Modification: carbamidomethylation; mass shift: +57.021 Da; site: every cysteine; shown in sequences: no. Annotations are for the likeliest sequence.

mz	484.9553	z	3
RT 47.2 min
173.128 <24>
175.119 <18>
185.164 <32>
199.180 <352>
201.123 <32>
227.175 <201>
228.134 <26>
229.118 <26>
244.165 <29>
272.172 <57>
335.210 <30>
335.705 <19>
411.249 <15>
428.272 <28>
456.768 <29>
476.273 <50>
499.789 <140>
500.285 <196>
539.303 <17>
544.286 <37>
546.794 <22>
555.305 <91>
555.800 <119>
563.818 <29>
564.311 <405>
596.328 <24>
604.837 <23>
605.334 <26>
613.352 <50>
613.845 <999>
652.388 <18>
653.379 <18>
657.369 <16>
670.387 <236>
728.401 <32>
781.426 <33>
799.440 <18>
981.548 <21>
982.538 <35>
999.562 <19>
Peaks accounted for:
m/z 175.119: y1 +R
m/z 272.172: y2 +P
m/z 428.272: y3 +R
m/z 335.705: y5^2+ +LQ(deam)
m/z 799.440: y6 +E
m/z 456.768: y7^2+ +I
m/z 999.562: y8 +S
m/z 500.285: y8^2+
m/z 564.311: y9^2+ +Q
m/z 613.845: y10^2+ +V
m/z 227.175: b2 +LL
m/z 411.249: y3-17
m/z 539.303: y4-18
m/z 653.379: y5-17
m/z 781.426: y6-18
m/z 981.548: y8-18
m/z 982.538: y8-17
m/z 555.305: y9-18^2+
m/z 555.800: y9-17^2+
m/z 604.837: y10-18^2+
m/z 605.334: y10-17^2+
m/z 199.180: a2
m/z 173.128: internal SI-28
m/z 201.123: internal SI
m/z 228.134: internal VQ
Leading candidate: LLVQSIELQ(deam)RPR
Match confidence: good, 85%
Next best: LLVQ(deam)SIELQRPR (speculative, 10%)
The peaks do not settle the modification site.
PTMs: deamidation on Q9
Molecular formula: C64H113N19O19
Calculated mass: 1451.8460 Da
Error: -1.3 ppm
Bond coverage: 9 of 11
Protein's organism: Homo sapiens
Residues whose order the peaks leave open: L8-Q9

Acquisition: Species: Homo sapiens. Peptides were produced with trypsin as the protease. Tandem mass spectra were obtained by HCD.